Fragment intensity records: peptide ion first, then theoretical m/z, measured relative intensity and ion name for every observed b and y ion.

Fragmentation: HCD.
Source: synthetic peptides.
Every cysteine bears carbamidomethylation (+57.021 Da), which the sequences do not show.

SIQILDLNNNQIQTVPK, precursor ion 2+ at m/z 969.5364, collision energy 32
mz[329.18]=100 = b3;
mz[244.17]=95 = y2;
mz[201.12]=30 = b2;
mz[442.27]=26 = b4;
mz[572.34]=14 = y5;
mz[1383.72]=13 = y12;
mz[1155.61]=13 = y10;
mz[147.11]=11 = y1;
mz[1496.81]=10 = y13;
mz[444.28]=10 = y4;
mz[343.23]=9 = y3;
mz[1268.70]=7 = y11;
mz[685.42]=6 = y6;
mz[1041.57]=6 = y9;
mz[670.38]=5 = b6;
mz[927.53]=4 = y8;
mz[1366.73]=3 = b12;
mz[813.48]=3 = y7;
mz[1609.89]=2 = y14;
mz[1253.65]=2 = b11;
mz[783.46]=2 = b7;
mz[897.50]=1 = b8

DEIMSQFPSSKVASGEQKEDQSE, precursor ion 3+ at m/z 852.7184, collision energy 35
mz[245.08]=100 = b2;
mz[358.16]=38 = b3;
mz[853.40]=36 = y16^2;
mz[148.06]=15 = y1;
mz[235.09]=12 = y2;
mz[735.32]=9 = y6;
mz[1207.51]=8 = y11;
mz[975.47]=6 = b18^2;
mz[1136.47]=5 = y10;
mz[1034.48]=5 = y19^2;
mz[489.20]=5 = b4;
mz[1049.44]=4 = y9;
mz[926.93]=4 = y17^2;
mz[863.37]=3 = y7;
mz[1306.58]=3 = y12;
mz[1100.00]=3 = y20^2;
mz[911.42]=2 = b17^2;
mz[804.87]=2 = y15^2;
mz[576.23]=2 = b5;
mz[851.36]=2 = b7;
mz[761.35]=1 = y14^2;
mz[478.18]=1 = y4;
mz[704.29]=1 = b6

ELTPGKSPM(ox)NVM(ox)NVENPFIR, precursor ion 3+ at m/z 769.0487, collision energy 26
mz[981.48]=100 = y17^2;
mz[775.41]=46 = y6;
mz[243.13]=33 = b2;
mz[1135.56]=29 = y9;
mz[988.52]=26 = y8;
mz[1032.01]=24 = y18^2;
mz[344.18]=22 = b3;
mz[532.32]=15 = y4;
mz[646.37]=15 = y5;
mz[932.96]=13 = y16^2;
mz[568.28]=11 = y9^2;
mz[874.48]=10 = y7;
mz[1071.51]=9 = b10;
mz[175.12]=9 = y1;
mz[796.88]=6 = y13^2;
mz[765.87]=5 = b14^2;
mz[659.31]=5 = b12^2;
mz[585.79]=4 = b11^2;
mz[617.82]=3 = y10^2;
mz[288.20]=3 = y2;
mz[716.33]=3 = b13^2

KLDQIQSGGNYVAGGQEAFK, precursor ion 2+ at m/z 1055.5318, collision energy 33
mz[807.40]=100 = y8;
mz[736.36]=91 = y7;
mz[1384.65]=52 = y14;
mz[598.36]=44 = b5;
mz[1297.62]=40 = y13;
mz[294.18]=40 = y2;
mz[1303.66]=38 = b12;
mz[365.22]=37 = y3;
mz[906.47]=37 = y9;
mz[726.41]=32 = b6;
mz[679.34]=30 = y6;
mz[357.21]=29 = b3;
mz[494.26]=26 = y4;
mz[1069.53]=25 = y10;
mz[1512.71]=24 = y15;
mz[147.11]=23 = y1;
mz[1204.60]=20 = b11;
mz[1374.70]=19 = b13;
mz[1041.53]=18 = b10;
mz[1240.60]=17 = y12;
mz[813.45]=16 = b7;
mz[873.43]=13 = b17^2;
mz[485.27]=13 = b4;
mz[1183.57]=12 = y11;
mz[622.32]=11 = y5;
mz[870.47]=10 = b8;
mz[602.80]=10 = b11^2;
mz[242.19]=9 = b2;
mz[927.49]=9 = b9;
mz[1625.79]=5 = y16;
mz[991.48]=3 = y19^2

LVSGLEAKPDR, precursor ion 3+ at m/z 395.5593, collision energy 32
mz[387.20]=100 = y3;
mz[586.33]=97 = y5;
mz[486.76]=75 = y9^2;
mz[715.37]=69 = y6;
mz[175.12]=64 = y1;
mz[515.29]=41 = y4;
mz[443.24]=27 = y8^2;
mz[414.73]=17 = y7^2;
mz[213.16]=16 = b2;
mz[358.19]=11 = y6^2;
mz[536.29]=10 = y10^2;
mz[885.48]=10 = y8;
mz[828.46]=7 = y7;
mz[293.67]=7 = y5^2;
mz[972.51]=6 = y9;
mz[290.15]=5 = y2;
mz[357.21]=1 = b4;
mz[300.19]=1 = b3;
mz[194.10]=1 = y3^2

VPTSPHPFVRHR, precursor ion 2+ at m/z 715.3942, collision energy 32
mz[175.12]=100 = y1;
mz[665.86]=58 = y11^2;
mz[811.47]=41 = y6;
mz[1255.67]=40 = b11;
mz[523.29]=36 = y8^2;
mz[566.81]=30 = y9^2;
mz[312.18]=21 = y2;
mz[1045.58]=20 = y8

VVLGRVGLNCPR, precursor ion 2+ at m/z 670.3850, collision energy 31
mz[199.14]=100 = b2;
mz[716.35]=97 = y6;
mz[815.42]=91 = y7;
mz[175.12]=68 = y1;
mz[1068.60]=53 = b10;
mz[272.17]=47 = y2;
mz[525.35]=43 = b5;
mz[571.32]=30 = y10^2;
mz[432.20]=23 = y3;
mz[546.25]=19 = y4;
mz[659.33]=17 = y5;
mz[341.22]=16 = b7^2;
mz[794.52]=15 = b8

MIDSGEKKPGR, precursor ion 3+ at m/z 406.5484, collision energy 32
mz[329.19]=100 = y3;
mz[429.74]=88 = y8^2;
mz[487.26]=72 = y9^2;
mz[175.12]=45 = y1;
mz[543.80]=38 = y10^2;
mz[457.29]=38 = y4;
mz[585.38]=31 = y5;
mz[386.23]=27 = y7^2

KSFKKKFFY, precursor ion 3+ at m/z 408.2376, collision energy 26
mz[547.81]=100 = y8^2;
mz[182.08]=69 = y1;
mz[521.32]=40 = b8^2;
mz[504.29]=15 = y7^2;
mz[329.15]=8 = y2;
mz[430.76]=7 = y6^2;
mz[732.41]=7 = y5;
mz[604.31]=7 = y4;
mz[491.30]=6 = b4;
mz[447.78]=5 = b7^2;
mz[366.71]=5 = y5^2;
mz[860.50]=3 = y6;
mz[363.20]=3 = b3;
mz[619.39]=2 = b5;
mz[374.25]=2 = b6^2;
mz[216.13]=1 = b2;
mz[310.20]=1 = b5^2;
mz[476.22]=1 = y3;
mz[246.15]=1 = b4^2;
mz[894.56]=1 = b7;
mz[747.49]=1 = b6

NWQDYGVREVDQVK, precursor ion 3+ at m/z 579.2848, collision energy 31
mz[718.36]=100 = y12^2;
mz[654.33]=48 = y11^2;
mz[596.82]=48 = y10^2;
mz[147.11]=23 = y1;
mz[515.29]=14 = y9^2;
mz[301.13]=12 = b2;
mz[374.24]=11 = y3;
mz[811.40]=11 = y13^2;
mz[246.18]=8 = y2;
mz[489.27]=4 = y4;
mz[429.19]=3 = b3;
mz[717.38]=3 = y6;
mz[1029.57]=1 = y9;
mz[588.34]=1 = y5;
mz[437.24]=1 = y7^2;
mz[873.48]=1 = y7;
mz[1192.63]=1 = y10

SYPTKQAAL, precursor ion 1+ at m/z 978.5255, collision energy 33
mz[728.43]=100 = y7;
mz[705.36]=61 = b6;
mz[530.33]=38 = y5;
mz[776.39]=31 = b7;
mz[847.43]=28 = b8;
mz[251.10]=19 = b2

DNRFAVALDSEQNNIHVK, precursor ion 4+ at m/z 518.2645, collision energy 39
mz[604.28]=100 = b5;
mz[147.11]=90 = y1;
mz[383.24]=42 = y3;
mz[703.35]=39 = b6;
mz[774.39]=31 = b7;
mz[246.18]=29 = y2;
mz[386.18]=28 = b3;
mz[533.25]=24 = b4;
mz[724.41]=23 = y6;
mz[852.47]=13 = y7;
mz[610.37]=13 = y5;
mz[496.32]=11 = y4;
mz[592.29]=11 = y10^2;
mz[1183.57]=8 = y10;
mz[981.51]=8 = y8;
mz[302.65]=7 = b5^2